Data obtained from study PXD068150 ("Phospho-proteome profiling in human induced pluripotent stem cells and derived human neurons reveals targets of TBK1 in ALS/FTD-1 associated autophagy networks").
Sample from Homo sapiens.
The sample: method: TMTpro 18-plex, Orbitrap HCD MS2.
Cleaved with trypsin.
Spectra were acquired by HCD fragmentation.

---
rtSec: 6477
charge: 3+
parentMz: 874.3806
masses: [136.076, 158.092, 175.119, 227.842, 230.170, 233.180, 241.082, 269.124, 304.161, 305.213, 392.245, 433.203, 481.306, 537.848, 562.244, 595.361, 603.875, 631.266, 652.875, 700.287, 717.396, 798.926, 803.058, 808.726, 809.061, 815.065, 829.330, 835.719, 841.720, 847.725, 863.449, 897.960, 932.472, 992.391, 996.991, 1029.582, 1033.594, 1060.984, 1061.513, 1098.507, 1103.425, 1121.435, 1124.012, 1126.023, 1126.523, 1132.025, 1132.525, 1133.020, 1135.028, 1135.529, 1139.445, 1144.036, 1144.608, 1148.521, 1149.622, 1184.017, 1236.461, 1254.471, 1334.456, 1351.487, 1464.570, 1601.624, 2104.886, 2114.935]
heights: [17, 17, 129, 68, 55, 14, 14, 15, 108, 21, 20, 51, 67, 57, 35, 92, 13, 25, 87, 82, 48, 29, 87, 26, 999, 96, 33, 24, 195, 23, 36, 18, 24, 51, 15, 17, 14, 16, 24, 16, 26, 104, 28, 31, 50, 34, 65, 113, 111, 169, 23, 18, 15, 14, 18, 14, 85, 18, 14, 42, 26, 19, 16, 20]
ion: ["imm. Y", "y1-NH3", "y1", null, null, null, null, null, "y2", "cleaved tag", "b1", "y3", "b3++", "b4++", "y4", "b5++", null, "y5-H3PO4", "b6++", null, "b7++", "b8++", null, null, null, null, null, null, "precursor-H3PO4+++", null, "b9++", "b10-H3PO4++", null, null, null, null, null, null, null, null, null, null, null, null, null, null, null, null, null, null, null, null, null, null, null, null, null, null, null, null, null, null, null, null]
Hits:
1. [+304.2071]-SK[+304.2071]HLDDEYES[+79.9663]S[+79.9663]EEER	99%
PTMs: a TMTpro tag on the N-terminus, a TMTpro tag on K2, phosphorylation on S10 and phosphorylation on S11
Molecular formula: C91[13C]14H165N23[15N]4O46P2
Monoisotopic mass: 2620.1228 Da
Explained intensity: 27%
Backbone bonds with an ion: 12 of 14
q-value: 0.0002
From protein: Melanoma-associated antigen D4 (MAGED4, Q96JG8)
Residues: 349-363
Neutral mass: 2620.120 Da
Order taken from the database: K2-H3